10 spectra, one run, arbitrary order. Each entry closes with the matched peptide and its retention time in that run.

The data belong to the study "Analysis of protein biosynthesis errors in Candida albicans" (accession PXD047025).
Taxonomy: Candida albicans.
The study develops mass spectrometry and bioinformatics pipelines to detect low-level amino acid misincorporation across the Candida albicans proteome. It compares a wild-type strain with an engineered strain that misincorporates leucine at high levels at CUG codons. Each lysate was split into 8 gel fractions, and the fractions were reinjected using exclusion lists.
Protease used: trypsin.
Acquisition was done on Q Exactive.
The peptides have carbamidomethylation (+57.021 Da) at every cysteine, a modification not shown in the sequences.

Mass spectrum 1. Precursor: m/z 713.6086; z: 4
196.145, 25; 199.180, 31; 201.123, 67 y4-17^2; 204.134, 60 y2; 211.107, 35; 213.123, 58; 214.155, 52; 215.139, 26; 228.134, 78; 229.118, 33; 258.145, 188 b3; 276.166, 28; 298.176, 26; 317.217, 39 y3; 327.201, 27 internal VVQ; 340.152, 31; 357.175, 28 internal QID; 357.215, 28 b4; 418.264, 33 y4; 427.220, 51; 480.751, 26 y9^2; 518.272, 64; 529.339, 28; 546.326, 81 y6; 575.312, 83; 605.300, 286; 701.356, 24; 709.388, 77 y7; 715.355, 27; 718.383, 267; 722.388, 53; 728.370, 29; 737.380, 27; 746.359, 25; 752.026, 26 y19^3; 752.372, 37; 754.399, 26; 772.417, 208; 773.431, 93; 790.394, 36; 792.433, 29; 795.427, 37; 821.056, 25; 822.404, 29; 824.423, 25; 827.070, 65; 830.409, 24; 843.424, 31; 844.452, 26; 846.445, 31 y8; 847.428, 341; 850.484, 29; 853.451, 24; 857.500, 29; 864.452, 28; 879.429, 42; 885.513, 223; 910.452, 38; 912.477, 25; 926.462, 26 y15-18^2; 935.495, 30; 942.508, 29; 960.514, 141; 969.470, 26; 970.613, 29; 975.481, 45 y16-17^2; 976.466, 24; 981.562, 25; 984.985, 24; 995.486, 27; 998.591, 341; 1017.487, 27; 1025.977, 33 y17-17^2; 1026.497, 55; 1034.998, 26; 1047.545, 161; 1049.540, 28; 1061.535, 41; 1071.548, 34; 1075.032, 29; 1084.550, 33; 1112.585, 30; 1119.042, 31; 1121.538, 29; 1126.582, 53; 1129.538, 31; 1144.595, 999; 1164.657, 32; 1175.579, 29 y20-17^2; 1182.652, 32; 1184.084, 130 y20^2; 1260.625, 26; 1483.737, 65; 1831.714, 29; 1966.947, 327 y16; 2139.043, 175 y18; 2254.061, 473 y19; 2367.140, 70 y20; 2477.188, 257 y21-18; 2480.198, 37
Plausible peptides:
- SAVVQIDATPFRQWYENHYGATLGK	0.99
Elution time: 69.3 minutes

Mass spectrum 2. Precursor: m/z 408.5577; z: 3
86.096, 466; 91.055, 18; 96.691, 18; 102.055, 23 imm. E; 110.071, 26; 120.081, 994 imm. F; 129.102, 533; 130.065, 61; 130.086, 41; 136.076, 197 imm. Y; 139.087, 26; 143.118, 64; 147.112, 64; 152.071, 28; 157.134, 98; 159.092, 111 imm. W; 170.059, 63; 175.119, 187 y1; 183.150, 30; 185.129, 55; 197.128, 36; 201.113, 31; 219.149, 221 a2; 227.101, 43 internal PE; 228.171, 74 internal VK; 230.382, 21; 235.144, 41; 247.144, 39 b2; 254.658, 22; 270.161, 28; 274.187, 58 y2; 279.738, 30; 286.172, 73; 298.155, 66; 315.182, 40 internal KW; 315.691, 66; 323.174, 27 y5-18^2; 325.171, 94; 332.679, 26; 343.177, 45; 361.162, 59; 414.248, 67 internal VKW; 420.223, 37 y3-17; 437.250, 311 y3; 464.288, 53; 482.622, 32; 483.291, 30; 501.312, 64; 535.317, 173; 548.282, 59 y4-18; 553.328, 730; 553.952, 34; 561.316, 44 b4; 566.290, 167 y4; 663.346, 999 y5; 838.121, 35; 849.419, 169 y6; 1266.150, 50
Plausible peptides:
- FVKWPEYVR	0.99
Elution time: 45.7 minutes

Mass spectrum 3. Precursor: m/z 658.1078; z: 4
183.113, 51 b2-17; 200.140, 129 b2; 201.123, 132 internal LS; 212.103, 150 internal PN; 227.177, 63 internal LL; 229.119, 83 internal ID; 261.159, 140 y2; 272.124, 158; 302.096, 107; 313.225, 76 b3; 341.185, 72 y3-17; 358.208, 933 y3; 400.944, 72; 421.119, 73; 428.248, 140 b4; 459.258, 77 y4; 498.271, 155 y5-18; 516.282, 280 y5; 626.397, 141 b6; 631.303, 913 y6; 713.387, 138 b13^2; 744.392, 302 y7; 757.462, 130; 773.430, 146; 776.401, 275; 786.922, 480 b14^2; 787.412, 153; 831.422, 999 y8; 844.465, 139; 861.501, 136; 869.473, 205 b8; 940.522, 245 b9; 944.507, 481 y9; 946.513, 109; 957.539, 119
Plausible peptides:
- AKIDVVDQAKIDEFLLSLDGTPNK	0.99
Elution time: 77.7 minutes

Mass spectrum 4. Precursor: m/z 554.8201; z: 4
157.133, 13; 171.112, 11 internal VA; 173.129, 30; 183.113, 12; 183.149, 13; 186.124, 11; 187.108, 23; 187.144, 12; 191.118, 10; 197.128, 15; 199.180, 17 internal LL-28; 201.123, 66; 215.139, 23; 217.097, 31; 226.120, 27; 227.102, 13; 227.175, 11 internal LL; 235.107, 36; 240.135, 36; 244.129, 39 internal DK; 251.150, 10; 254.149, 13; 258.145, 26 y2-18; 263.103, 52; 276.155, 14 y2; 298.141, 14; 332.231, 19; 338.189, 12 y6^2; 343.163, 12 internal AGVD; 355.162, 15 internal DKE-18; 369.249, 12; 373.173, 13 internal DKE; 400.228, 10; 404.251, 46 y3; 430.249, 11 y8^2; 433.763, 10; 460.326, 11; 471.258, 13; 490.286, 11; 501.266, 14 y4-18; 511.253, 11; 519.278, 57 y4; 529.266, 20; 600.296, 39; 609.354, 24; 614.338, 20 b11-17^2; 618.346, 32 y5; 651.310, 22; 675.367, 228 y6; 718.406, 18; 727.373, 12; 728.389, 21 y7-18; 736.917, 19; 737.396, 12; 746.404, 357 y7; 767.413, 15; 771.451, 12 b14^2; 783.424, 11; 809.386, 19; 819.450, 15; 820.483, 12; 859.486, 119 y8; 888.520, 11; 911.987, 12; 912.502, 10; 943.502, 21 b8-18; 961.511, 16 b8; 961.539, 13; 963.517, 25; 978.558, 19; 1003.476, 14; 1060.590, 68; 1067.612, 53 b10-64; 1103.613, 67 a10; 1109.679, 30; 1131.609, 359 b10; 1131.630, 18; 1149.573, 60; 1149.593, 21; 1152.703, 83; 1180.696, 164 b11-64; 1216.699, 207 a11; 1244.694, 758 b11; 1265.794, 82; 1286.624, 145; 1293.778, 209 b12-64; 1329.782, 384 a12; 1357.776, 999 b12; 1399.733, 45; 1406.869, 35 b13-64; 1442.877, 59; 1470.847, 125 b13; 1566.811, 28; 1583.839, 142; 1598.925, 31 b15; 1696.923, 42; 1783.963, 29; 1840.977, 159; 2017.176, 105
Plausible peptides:
- RLM[Oxidation]SRPFGVALLIAGVDKEK	0.99
Further peaks fit a co-eluting peptide: FDLGSLLALHGEGSTEEKGKK (4+), giving b2 263.103, y3 332.231, y4 460.326, y6 718.406, y9 963.517, y11 1149.573, y15 1583.839, y16 1696.923, y17 1783.963, y18 1840.977
Elution time: 55.9 minutes

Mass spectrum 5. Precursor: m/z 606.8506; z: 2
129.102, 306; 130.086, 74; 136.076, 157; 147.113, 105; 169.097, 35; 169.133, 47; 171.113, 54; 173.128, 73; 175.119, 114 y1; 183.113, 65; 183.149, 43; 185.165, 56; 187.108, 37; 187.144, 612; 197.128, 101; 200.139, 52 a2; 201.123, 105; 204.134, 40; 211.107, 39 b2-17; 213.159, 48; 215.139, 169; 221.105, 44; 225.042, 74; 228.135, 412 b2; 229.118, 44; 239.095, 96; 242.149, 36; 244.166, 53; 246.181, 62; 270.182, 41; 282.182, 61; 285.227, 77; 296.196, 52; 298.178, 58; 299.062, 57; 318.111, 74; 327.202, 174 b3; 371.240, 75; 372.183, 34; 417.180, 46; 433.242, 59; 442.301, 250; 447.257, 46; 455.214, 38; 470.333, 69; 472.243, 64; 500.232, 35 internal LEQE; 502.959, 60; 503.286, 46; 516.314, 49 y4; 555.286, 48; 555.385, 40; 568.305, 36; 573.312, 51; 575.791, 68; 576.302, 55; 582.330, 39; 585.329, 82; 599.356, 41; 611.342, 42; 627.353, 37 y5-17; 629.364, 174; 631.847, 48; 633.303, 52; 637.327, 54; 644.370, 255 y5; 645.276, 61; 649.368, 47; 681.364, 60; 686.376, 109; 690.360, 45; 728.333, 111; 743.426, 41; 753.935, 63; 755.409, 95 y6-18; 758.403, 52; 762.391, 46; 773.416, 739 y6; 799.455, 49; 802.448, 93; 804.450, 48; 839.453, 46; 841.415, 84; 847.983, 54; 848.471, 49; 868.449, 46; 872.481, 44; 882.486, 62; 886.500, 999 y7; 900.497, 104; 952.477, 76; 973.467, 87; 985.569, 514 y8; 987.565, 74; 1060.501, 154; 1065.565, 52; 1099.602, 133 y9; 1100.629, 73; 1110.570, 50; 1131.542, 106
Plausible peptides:
- INVLEQELVR	0.99
Further peaks fit a co-eluting peptide: VGIAMDVASSEFYKDGK (3+), giving y1 147.113, y2 204.134, b3 270.182, y4 447.257, y8 973.467, b11 1060.501
Elution time: 51.8 minutes

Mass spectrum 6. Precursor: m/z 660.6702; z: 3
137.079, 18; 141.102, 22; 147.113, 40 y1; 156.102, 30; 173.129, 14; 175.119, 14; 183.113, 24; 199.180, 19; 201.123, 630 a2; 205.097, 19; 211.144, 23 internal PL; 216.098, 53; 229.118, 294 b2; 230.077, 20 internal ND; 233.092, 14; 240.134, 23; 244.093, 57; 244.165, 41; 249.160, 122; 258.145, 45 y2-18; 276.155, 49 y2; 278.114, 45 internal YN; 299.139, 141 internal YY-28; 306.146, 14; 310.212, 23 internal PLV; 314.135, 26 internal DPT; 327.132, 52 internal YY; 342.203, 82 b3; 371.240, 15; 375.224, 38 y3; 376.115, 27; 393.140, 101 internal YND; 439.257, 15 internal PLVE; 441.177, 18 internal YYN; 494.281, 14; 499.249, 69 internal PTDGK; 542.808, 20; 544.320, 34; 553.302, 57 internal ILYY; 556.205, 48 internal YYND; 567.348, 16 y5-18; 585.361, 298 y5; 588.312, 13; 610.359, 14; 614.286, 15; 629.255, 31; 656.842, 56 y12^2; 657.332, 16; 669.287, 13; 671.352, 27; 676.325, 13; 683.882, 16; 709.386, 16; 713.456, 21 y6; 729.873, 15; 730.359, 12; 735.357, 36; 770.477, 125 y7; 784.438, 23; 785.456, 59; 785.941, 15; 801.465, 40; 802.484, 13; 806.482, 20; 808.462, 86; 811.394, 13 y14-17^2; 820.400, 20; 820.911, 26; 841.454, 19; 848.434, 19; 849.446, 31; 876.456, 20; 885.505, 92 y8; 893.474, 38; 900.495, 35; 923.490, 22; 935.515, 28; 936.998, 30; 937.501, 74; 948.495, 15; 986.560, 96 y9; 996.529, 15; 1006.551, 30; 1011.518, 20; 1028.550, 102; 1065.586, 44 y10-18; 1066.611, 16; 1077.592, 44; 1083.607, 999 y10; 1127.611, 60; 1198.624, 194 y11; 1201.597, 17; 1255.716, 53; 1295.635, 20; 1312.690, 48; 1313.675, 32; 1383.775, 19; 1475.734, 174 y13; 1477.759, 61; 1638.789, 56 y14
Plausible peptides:
- DILYYNDPTDGKPLVEK	0.99
Elution time: 50.1 minutes

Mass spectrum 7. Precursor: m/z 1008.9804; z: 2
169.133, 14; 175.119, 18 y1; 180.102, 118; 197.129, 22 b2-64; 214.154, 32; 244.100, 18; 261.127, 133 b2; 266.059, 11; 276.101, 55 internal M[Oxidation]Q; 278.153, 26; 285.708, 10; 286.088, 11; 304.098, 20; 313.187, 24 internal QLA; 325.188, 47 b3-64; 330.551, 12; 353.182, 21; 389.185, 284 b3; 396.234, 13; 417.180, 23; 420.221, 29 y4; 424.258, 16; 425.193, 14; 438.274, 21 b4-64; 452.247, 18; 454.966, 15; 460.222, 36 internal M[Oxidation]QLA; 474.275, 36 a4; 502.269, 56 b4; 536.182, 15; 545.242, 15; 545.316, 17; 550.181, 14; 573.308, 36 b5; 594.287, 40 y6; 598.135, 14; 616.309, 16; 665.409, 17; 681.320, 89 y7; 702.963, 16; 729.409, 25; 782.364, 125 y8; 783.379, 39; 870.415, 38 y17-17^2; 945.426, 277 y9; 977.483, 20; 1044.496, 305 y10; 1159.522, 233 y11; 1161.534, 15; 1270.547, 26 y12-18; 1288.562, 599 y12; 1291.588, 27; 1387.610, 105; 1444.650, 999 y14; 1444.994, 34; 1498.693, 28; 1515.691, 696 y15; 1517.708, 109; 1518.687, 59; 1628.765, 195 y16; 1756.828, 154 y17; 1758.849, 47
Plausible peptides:
- LM[Oxidation]QLAGVEDVYTSSSGSTR	0.99
Elution time: 48.2 minutes

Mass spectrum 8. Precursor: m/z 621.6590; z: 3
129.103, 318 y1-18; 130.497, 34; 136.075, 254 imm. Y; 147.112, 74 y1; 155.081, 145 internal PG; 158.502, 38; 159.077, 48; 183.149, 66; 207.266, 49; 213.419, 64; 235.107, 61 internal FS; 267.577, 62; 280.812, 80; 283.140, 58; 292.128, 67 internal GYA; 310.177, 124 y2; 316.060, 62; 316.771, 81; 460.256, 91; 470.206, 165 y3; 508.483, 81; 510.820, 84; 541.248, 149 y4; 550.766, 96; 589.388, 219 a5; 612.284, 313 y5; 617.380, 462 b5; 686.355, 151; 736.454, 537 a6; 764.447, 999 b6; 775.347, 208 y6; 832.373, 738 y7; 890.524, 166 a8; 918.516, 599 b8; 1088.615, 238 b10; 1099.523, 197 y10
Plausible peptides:
- RLFSLFPGLGYAACYK	0.99
Elution time: 72.7 minutes

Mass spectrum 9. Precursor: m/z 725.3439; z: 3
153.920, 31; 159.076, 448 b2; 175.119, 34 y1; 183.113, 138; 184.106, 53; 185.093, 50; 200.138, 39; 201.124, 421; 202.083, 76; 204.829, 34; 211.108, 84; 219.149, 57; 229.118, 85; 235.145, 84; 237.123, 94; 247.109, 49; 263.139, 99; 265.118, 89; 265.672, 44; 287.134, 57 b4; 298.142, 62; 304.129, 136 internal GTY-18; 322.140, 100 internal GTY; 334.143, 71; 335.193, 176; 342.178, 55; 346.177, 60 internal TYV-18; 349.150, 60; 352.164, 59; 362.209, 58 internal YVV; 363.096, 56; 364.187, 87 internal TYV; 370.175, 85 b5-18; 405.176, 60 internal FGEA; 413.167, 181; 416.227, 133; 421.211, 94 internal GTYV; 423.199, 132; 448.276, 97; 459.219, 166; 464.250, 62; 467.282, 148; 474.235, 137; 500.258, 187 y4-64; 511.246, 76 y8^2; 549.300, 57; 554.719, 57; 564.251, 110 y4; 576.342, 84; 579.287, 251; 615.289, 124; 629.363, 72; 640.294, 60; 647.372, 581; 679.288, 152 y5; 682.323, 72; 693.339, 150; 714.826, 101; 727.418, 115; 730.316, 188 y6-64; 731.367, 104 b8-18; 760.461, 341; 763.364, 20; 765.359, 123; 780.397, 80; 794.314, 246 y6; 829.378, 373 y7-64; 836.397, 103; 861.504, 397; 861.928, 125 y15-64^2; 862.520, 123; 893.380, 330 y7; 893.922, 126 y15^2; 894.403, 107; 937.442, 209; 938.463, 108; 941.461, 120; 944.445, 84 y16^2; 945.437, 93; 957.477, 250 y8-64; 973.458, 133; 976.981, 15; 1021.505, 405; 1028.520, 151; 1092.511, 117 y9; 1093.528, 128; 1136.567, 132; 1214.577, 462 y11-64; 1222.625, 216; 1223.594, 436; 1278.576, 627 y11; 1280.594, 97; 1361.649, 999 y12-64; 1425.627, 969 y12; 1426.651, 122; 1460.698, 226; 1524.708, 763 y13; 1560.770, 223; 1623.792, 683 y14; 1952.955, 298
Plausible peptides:
- SAAGTYVVFGEAKVDDM[Oxidation]NQR	0.99
Elution time: 42.4 minutes

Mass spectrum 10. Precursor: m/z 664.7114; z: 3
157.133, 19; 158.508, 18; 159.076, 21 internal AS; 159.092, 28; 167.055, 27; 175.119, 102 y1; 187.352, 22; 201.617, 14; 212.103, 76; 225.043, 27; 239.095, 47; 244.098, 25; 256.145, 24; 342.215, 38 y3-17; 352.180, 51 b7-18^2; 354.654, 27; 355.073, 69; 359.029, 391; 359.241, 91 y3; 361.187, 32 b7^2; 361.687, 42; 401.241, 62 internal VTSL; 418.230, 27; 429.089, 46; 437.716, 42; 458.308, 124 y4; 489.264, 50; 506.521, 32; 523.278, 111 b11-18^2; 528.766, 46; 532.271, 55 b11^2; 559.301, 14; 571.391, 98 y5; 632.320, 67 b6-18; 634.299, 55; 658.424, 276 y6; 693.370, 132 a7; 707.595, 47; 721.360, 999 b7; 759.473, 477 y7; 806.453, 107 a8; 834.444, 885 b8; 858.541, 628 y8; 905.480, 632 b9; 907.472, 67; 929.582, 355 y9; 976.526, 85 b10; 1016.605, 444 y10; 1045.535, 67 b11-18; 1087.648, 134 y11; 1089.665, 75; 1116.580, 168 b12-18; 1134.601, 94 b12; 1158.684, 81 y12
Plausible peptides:
- RYATASAIAASAVTSLVLAR	0.99
Elution time: 71.2 minutes